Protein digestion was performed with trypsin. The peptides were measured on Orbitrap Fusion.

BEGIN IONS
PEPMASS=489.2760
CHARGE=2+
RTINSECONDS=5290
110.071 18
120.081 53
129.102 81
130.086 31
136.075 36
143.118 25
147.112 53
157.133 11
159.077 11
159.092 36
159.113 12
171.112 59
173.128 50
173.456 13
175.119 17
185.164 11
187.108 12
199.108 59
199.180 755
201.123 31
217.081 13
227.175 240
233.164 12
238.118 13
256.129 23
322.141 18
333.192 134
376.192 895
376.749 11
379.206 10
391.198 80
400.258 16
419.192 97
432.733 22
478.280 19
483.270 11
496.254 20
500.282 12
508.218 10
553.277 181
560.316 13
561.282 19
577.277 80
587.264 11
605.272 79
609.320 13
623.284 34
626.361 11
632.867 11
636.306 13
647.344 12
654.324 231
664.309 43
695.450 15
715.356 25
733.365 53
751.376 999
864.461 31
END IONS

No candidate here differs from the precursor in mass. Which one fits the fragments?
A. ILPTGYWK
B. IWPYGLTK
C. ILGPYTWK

The answer is A, ILPTGYWK. For the b and y ions, the match counts are 10 for A, 3 for B and 7 for C.

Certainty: 0.99
Fragment assignments: 129.102 y1-H2O, 130.086 y1-NH3, 136.075 immonium Y, 147.112 y1, 159.077 int. TG, 159.092 immonium W, 171.112 int. PT-CO, 199.108 int. PT, 199.180 a2, 227.175 b2, 238.118 int. PTG-H2O, 256.129 int. PTG, 322.141 int. TGY, 333.192 y2, 376.192 y6^2, 419.192 int. PTGY, 432.733 y7^2, 496.254 y3, 508.218 int. TGYW, 553.277 y4, 605.272 int. PTGYW, 654.324 y5, 733.365 y6-H2O, 751.376 y6, 864.461 y7